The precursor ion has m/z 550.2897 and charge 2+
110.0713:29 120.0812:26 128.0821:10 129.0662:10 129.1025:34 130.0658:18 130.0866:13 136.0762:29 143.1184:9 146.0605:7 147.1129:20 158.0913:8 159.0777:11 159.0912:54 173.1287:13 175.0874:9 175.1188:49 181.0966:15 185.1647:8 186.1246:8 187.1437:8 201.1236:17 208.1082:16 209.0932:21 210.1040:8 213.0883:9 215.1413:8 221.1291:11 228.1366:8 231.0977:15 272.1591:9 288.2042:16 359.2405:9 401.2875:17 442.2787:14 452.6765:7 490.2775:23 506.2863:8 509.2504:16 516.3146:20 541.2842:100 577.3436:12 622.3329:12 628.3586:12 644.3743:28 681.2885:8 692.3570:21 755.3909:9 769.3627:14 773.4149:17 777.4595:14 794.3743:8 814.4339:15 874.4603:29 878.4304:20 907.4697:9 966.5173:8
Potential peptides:
1. QPTEQDILR: firm, 99%
Elemental formula: C46H78N14O17 | Mass error: -1.9 ppm | Backbone bonds with an ion: 7 of 8 | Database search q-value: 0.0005 | Observed mass: 1098.565 Da
What each peak is:
  175.1188 y1 +R
  288.2042 y2 +L
  401.2875 y3 +I
  516.3146 y4 +D
  644.3743 y5 +Q
  773.4149 y6 +E
  874.4603 y7 +T
  158.0913 y1-NH3
  208.1082 b2-H2O
  209.0932 b2-NH3
  681.2885 b6-H2O
  794.3743 b7-H2O
  541.2842 p-H2O^2

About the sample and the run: Organisms in this study: Homo sapiens and Mus musculus. Sample conditions: strain: C57BL/6; material: cerebellum; genotype: Sacs knockout; extract: whole tissue lysate (8 M urea); method: Orbitrap Exploris 480. Enzyme used for proteolysis: trypsin. Fragmentation used: HCD.